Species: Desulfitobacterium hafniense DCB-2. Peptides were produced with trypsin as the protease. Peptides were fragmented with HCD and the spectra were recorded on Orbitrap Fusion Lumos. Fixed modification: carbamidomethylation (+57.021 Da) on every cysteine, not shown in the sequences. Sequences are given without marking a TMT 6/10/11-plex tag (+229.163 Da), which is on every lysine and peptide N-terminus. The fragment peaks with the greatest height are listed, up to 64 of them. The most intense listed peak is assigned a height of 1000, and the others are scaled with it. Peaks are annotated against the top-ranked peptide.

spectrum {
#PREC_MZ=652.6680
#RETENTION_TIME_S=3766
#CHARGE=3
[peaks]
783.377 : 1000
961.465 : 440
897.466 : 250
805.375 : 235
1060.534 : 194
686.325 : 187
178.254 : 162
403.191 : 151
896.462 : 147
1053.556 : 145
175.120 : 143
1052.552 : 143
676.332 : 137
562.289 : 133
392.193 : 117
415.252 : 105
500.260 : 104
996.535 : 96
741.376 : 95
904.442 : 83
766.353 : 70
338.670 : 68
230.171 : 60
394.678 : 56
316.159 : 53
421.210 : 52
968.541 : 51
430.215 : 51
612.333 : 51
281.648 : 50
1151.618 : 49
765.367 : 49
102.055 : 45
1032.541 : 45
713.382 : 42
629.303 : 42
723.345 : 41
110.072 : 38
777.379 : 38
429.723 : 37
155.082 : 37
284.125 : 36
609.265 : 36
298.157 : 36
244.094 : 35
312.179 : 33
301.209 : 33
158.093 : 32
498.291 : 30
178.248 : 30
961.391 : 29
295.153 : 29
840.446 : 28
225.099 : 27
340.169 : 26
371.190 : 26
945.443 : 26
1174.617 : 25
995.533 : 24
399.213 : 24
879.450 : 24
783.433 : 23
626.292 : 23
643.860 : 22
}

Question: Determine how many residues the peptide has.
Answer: It contains 16 residues.

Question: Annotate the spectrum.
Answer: imm E at 102.055 | imm H at 110.072 | int(PG) at 155.082 | y1-NH3 at 158.093 | y1 at 175.120 | int(SH) at 225.099 | whole tag at 230.171 | int(NE) at 244.094 | int(PGE) at 284.125 | y2-NH3 at 295.153 | b1 at 301.209 | y2 at 312.179 | y7++ at 392.193 | y3 at 399.213 | b2 at 415.252 | b3-CH4SO at 498.291 | y4 at 500.260 | b3 at 562.289 | int(PGETSH) at 609.265 | b4-CH4SO at 612.333 | y5 at 629.303 | b4 at 676.332 | y6 at 686.325 | b5-CH4SO at 741.376 | y7-H2O at 765.367 | y7-NH3 at 766.353 | a5 at 777.379 | y7 at 783.377 | b5 at 805.375 | b6-CH4SO at 840.446 | y8 at 896.462 | b7-CH4SO at 897.466 | b6 at 904.442 | b7 at 961.465 | y9 at 995.533 | b8-CH4SO at 996.535 | a8 at 1032.541 | y10 at 1052.552 | y10 M+1 at 1053.556 | b8 at 1060.534 | y11 at 1151.618

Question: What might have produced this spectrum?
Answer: ANM[Oxidation]NEVGVIPGETSHR
Estimated confidence: 0.99

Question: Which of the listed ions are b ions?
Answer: b1, b2, b3, b4, b5, b6, b7 and b8.

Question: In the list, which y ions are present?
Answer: y1, y2, y3, y4, y5, y6, y7, y8, y9, y10 and y11.

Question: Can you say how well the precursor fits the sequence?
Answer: Error +4.5 ppm vs. calculated m/z 652.6651.